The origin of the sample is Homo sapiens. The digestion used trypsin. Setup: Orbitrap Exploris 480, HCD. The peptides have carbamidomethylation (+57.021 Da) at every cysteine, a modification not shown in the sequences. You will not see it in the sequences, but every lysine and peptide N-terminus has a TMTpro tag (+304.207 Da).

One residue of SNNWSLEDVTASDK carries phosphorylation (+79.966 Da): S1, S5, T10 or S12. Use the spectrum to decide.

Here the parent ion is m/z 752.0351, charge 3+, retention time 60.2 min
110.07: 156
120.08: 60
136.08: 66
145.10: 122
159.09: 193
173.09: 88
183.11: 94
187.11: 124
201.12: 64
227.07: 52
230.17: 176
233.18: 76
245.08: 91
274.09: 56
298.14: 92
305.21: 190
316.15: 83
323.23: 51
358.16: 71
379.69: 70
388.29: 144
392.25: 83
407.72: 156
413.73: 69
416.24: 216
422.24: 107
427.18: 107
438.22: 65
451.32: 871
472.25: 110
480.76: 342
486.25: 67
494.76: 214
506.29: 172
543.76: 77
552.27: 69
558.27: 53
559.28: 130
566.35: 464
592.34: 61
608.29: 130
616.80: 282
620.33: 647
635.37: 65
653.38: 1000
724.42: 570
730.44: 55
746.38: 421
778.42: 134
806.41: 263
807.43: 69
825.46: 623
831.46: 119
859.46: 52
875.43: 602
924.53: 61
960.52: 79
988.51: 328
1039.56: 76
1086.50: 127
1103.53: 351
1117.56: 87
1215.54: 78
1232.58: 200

b2 at 506.29, b3 at 620.33 and b4 at 806.41 will fit S5 but will not fit S1. S5 fits y5 at 825.46, b6 at 1086.50 and b7 at 1215.54; the alternative, T10, fails to. The observation of y3 at 653.38, y4 at 724.42 and y5 at 825.46 is consistent with S5 and inconsistent with S12. Site = S5; peptide = SNNWS(+79.97)LEDVTASDK.

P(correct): 0.99
Assigned peaks:
451.32	y1 +K
566.35	y2 +D
653.38	y3 +S
724.42	y4 +A
825.46	y5 +T
924.53	y6 +V
1039.56	y7 +D
392.25	b1 +S
506.29	b2 +N
620.33	b3 +N
806.41	b4 +W
1086.50	b6 +S(+79.97)L
1215.54	b7 +E
635.37	y3-18
875.43	b5-98
988.51	b6-98
1117.56	b7-98
1232.58	b8-98
592.34	a3
778.42	a4
145.10	TA-28 internal
173.09	TA internal
183.11	VT-18 internal
201.12	VT internal
227.07	ED-18 internal
245.08	ED internal
298.14	DVT-18 internal
316.15	DVT internal
358.16	LED internal
159.09	immonium W
305.21	tag ion